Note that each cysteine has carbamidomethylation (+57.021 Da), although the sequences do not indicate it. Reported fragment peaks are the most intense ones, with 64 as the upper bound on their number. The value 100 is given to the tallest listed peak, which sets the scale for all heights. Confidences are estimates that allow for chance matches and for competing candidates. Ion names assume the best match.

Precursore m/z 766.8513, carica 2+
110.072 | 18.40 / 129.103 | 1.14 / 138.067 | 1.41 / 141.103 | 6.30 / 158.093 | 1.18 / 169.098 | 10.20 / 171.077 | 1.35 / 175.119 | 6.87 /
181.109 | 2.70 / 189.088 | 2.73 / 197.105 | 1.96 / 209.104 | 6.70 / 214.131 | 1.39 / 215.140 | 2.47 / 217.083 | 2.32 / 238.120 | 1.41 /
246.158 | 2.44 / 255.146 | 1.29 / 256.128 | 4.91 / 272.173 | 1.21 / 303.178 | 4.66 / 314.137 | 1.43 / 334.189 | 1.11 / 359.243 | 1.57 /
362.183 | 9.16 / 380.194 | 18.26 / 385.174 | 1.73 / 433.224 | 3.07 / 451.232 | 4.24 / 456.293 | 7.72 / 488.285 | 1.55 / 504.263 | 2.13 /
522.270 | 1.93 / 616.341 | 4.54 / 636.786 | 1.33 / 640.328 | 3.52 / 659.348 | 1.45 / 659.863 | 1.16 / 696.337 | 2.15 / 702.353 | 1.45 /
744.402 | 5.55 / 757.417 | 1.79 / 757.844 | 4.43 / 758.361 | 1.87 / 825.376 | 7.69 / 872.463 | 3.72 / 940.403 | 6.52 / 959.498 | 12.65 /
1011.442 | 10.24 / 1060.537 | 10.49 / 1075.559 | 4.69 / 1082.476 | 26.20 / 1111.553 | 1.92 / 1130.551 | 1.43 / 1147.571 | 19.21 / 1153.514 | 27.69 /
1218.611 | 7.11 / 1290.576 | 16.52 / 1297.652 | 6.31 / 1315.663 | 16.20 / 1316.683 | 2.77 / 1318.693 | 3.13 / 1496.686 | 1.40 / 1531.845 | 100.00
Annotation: 1153.51 (y10); 1082.48 (y9); 110.07 (imm. H); 380.19 (b3); 1290.58 (y11); 1011.44 (y8); 362.18 (b3-H2O); 825.38 (y6); 175.12 (y1); 940.40 (y7); 303.18 (y2); 757.84 (p-H2O(2+)); 451.23 (b4); 433.22 (b4-H2O); 215.14 (a2); 696.34 (y5); 504.26 (b5-H2O); 522.27 (b5); 636.79 (y11-H2O(2+)); 158.09 (y1-NH3)
Interpretation: ELHAAADETYEQR
Confidence: 99%
Other candidates: none
Modified residues: none; Monoisotopic mass: 1531.6903 Da; Precursor error: -1.5 ppm; Intensity explained: 39%; Species: Streptomyces rimosus; Residues the ladder does not order: E1-L2, T9-E11

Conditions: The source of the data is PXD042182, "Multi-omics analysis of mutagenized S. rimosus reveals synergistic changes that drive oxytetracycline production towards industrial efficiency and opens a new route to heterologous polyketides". Sample source (organism): Streptomyces rimosus subsp. rimosus. Sample details: material: cells. Enzyme used for proteolysis: trypsin. Source instrument: Q Exactive HF. Processing: isotope clusters collapsed and converted to charge 1; other peaks left as measured.